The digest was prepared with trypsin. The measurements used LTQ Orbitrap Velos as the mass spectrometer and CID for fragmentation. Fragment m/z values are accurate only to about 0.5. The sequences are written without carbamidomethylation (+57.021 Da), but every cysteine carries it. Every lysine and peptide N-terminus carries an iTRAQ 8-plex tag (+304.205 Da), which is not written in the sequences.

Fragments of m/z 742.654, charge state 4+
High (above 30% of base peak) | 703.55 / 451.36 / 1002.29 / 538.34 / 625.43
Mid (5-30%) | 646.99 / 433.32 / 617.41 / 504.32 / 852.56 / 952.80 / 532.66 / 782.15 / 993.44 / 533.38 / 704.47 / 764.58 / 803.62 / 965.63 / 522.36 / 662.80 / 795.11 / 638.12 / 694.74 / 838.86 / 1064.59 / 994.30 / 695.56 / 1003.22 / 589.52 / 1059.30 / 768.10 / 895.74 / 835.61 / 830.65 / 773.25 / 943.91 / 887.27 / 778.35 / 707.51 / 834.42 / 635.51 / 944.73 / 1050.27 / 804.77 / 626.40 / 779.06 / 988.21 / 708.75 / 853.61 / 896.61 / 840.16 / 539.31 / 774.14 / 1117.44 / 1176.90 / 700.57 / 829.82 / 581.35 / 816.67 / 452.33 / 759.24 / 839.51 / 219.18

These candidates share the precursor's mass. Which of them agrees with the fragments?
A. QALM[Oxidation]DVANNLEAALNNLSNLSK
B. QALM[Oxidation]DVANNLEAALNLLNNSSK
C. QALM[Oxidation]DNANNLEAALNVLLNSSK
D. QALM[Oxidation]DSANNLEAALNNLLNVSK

C, which is QALM[Oxidation]DNANNLEAALNVLLNSSK. A count of matched b and y ions gives 8 for A, 8 for B, 18 for C and 9 for D.

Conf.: secure
Fragment matches: b1 (433.32), y1 (451.36), y1 13C (452.33), b2 (504.32), y2 (538.34), y2 13C (539.31), a3 (589.52), b3 (617.41), y3 (625.43), y3 13C (626.40), b10²⁺ (703.55), b4 (764.58), b11²⁺ (768.10), y12²⁺ (782.15), b12²⁺ (803.62), b13²⁺ or y13²⁺ (838.86), y5 (852.56), y5 13C (853.61), y14²⁺ or b14²⁺ (895.74), y15²⁺ or b15²⁺ (952.80), y6 (965.63), y16²⁺ (988.21), b6 (993.44), b6 13C (994.30), b16²⁺ (1002.29), b7 (1064.59)